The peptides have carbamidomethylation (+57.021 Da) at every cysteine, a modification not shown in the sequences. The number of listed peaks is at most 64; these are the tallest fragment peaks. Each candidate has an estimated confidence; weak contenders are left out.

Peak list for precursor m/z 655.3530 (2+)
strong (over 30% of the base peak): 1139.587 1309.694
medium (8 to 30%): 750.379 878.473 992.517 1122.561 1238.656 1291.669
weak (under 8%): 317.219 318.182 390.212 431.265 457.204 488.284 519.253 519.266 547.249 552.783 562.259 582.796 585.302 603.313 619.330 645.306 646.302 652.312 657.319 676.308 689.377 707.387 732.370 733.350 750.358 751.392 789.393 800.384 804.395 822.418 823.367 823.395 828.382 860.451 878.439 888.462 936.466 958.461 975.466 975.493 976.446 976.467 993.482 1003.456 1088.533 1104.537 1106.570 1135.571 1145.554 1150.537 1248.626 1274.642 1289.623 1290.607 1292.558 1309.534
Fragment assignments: 317.219 = y3 +LGK | 431.265 = y4 +N | 488.284 = y5 +G | 603.313 = y6 +D | 750.379 = y7 +F | 878.473 = y8 +K | 992.517 = y9 +N | 1139.587 = y10 +F | 1238.656 = y11 +V | 318.182 = b3 +AVF | 707.387 = b6 +NKF | 822.418 = b7 +D | 993.482 = b9 +GN | 1106.570 = b10 +L | 585.302 = y6-H2O | 732.370 = y7-H2O | 733.350 = y7-NH3 | 975.493 = y9-NH3 | 1122.561 = y10-NH3 | 689.377 = b6-H2O | 975.466 = b9-H2O | 976.446 = b9-NH3 | 1309.694 = prec | 390.212 = internal FNK
Best hit: AVFNKFDGNLGK (very high, 99%)
Modified residues: none
Formula: C60H92N16O17
Backbone bonds with an ion: 10 of 11
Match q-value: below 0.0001
Observed mass: 1308.691 Da
Order not shown by the fragments: G11-K12

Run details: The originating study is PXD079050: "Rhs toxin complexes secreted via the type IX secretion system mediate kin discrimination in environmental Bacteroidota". Organism of origin: Chryseobacterium nematophagum. Sample conditions: material: culture supernatant (secreted proteins); time: overnight culture; extract: TCA precipitation. enzyme=trypsin. Spectra from timsTOF HT.